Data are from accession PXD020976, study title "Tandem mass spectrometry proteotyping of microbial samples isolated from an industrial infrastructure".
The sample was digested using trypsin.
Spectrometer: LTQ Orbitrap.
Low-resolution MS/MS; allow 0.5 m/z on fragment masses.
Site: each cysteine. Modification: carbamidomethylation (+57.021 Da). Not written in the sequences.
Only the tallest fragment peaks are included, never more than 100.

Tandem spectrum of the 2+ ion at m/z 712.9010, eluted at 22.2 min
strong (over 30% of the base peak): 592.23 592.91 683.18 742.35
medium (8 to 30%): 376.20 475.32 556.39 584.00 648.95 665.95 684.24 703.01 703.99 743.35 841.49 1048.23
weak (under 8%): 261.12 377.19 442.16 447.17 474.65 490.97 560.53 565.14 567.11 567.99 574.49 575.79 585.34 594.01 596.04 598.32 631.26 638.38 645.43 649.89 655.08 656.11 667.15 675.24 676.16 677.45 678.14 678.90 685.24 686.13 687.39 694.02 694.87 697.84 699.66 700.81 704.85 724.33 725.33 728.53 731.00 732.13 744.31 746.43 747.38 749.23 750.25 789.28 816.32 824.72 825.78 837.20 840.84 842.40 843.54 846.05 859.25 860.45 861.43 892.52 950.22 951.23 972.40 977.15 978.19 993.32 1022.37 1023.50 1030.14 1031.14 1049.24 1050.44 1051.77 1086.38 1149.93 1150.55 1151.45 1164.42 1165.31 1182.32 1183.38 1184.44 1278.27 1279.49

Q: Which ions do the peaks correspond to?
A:
mz,ion
261.12,y2
475.32,y4
742.35,y7
841.49,y8
972.40,y9
1086.38,y10
1183.38,y11
592.23,y11 2+
648.95,y12 2+
584.00,b6
683.18,b7
950.22,b10
1164.42,b12
567.11,b6-NH3
703.99,p-H2O 2+
567.99,b6-NH3 iso1
684.24,b7 iso1
743.35,y7 iso1
842.40,y8 iso1
951.23,b10 iso1
1165.31,b12 iso1
1184.44,y11 iso1

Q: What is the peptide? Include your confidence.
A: AGLPNMVPGLTINK
Match confidence: 0.99
Also possible: none in contention

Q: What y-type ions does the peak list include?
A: y2, y4, y7, y8, y9, y10, y11 and y12.

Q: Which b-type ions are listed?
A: b6, b7, b10 and b12.

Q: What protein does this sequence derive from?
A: Acetyl-CoA C-acyltransferase (C0Q88_22160, A0A2N4TLD7, Ralstonia pickettii), residues 73 to 86 (not unique: other genes encoding it, 2).

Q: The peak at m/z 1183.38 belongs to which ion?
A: At m/z 1183.38: y11, corresponding to the last 11 residues (PNMVPGLTINK), charge 1+.